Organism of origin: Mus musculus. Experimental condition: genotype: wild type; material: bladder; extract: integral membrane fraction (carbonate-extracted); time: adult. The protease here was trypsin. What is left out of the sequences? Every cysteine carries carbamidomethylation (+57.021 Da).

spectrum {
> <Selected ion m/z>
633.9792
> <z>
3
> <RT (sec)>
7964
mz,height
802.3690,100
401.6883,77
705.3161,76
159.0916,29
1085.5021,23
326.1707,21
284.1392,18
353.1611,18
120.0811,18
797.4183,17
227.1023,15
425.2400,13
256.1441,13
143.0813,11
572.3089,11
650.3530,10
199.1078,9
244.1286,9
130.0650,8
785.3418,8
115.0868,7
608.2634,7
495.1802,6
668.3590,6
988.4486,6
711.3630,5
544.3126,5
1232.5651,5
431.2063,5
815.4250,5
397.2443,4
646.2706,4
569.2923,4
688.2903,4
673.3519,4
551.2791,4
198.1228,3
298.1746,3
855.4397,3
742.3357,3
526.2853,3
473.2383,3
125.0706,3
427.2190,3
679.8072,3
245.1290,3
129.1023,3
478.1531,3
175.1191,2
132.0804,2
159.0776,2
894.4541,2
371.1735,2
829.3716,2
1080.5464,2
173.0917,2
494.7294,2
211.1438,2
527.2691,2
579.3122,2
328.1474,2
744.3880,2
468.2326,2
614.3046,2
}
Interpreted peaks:
- y1 +R, 175.1191
- y3 +CC, 495.1802
- y4 +L, 608.2634
- y5 +P, 705.3161
- y5++, 353.1611
- y6 +P, 802.3690
- y6++, 401.6883
- y7 +W, 988.4486
- y7++, 494.7294
- y8 +P, 1085.5021
- y9 +F, 1232.5651
- b2 +AA, 143.0813
- b3 +T, 244.1286
- b6 +PEV, 569.2923
- b7 +V, 668.3590
- b8 +F, 815.4250
- y3-NH3, 478.1531
- y5-NH3, 688.2903
- y6-NH3, 785.3418
- b2-H2O, 125.0706
- b6-H2O, 551.2791
- b7-H2O, 650.3530
- b8-H2O, 797.4183
- b10-H2O, 1080.5464
- a2, 115.0868
- AT internal, 173.0917
- TP internal, 199.1078
- PL internal, 211.1438
- PE internal, 227.1023
- FP internal, 245.1290
- PW-CO internal, 256.1441
- PW internal, 284.1392
- PEV internal, 326.1707
- TPE internal, 328.1474
- PLC internal, 371.1735
- PEVV internal, 425.2400
- TPEV internal, 427.2190
- FPW internal, 431.2063
- PEVVF internal, 572.3089
- imm. F, 120.0811
- imm. W, 159.0916
Peptide: AATPEVVFPWPPLCCR (99%)
Modified residues: only the fixed ones
Elemental formula: C87H130N22O22S2
Monoisotopic mass: 1898.9171 Da
Error: -0.7 ppm
Share of listed intensity explained: 89%
Cleavages seen: 11 of 15
Organism: Mus musculus
Observed mass: 1898.916 Da
Residues the ladder does not order: P4-V6